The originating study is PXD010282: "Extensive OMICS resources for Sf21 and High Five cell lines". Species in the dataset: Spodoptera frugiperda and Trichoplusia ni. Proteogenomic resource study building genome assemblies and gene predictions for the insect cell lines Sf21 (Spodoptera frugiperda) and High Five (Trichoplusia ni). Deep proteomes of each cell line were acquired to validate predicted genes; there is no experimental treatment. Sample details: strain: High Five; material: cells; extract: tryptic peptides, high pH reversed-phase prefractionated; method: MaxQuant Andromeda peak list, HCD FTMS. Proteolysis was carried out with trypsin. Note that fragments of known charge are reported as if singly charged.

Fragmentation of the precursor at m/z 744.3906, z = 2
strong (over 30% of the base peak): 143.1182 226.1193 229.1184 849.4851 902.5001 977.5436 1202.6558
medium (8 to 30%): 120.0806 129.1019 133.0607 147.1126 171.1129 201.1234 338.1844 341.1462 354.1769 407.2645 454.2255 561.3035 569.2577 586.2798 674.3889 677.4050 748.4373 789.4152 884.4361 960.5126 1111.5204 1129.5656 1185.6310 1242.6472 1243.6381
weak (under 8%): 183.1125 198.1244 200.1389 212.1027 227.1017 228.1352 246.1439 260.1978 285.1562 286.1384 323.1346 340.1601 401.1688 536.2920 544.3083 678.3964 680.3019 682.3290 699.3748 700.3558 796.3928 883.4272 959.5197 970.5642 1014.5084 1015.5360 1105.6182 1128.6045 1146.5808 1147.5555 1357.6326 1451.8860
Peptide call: IDLGDFKLPENLN
Certainty: 0.99
Mods: none | Elemental formula: C67H106N16O22 | Error: -0.1 ppm | Bond coverage: 7 of 12 | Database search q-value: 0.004 | Organism: Trichoplusia ni | Neutral mass: 1486.767 Da | Order not shown by the fragments: I1-D2, G4-K7, P9-E10
Peaks accounted for: b2 at 229.1184, b8 at 902.5001, y5 at 586.2798, a2 at 201.1234, b7 at 789.4152, y1 at 133.0607, int PEN at 341.1462, immonium F at 120.0806, y5-NH3 at 569.2577, y10-NH3 at 1129.5656, b11 at 1242.6472, y10 at 1146.5808, b10 at 1128.6045, int DLG at 286.1384, int PEN-H2O at 323.1346, y6 at 699.3748, y6-NH3 at 682.3290, int DLGD at 401.1688, y2-H2O at 228.1352, y2 at 246.1439